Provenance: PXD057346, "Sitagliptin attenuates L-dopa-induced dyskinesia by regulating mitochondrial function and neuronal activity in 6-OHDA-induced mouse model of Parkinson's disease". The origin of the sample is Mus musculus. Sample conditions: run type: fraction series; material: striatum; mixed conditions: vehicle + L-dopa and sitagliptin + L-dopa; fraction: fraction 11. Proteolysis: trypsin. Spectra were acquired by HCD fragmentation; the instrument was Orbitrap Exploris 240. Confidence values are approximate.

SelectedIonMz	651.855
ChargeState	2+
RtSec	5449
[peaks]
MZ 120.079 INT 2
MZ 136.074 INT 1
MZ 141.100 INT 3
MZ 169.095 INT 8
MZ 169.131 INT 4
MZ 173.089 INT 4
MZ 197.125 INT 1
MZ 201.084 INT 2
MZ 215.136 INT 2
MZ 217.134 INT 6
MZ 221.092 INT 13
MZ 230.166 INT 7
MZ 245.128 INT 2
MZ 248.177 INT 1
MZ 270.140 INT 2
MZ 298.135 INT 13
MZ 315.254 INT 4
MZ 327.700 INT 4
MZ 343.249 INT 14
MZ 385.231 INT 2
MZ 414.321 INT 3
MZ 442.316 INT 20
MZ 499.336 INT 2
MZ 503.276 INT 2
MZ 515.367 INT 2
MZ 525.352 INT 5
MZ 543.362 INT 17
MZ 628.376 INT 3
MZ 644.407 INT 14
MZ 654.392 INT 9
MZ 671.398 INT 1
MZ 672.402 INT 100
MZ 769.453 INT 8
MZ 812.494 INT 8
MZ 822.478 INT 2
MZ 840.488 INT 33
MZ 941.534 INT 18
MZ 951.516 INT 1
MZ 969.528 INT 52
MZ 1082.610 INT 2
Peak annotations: [(221.09, "y2"), (343.25, "b1"), (442.32, "b2"), (543.36, "b3"), (672.40, "b4"), (769.45, "b5"), (840.49, "b6"), (969.53, "b7"), (1082.61, "b8"), (525.35, "b3-H2O"), (654.39, "b4-H2O"), (822.48, "b6-H2O"), (951.52, "b7-H2O"), (315.25, "a1"), (414.32, "a2"), (515.37, "a3"), (644.41, "a4"), (812.49, "a6"), (941.53, "a7"), (141.10, "internal-PA-CO"), (169.10, "internal-PA"), (173.09, "internal-AE-CO"), (201.08, "internal-AE"), (217.13, "internal-IM-CO"), (245.13, "internal-IM"), (298.14, "internal-EPA"), (230.17, "whole tag")]
Proposed sequence: [+229.1629]-LVTEPAEIMA
Conf.: confident, 99%
Competing matches: none
PTMs: a TMT 6/10/11-plex tag on the N-terminus | Molecular formula: C55[13C]4H100N11[15N]O18S | Calculated monoisotopic mass: 1301.7104 Da | Cleavages seen: 8 of 9 | Source protein: Adenylyl cyclase-associated protein 2 (Cap2, Q9CYT6) | Organism: Mus musculus | Precursor neutral mass: 1301.695 Da | Stretches of unproven order: M9-A10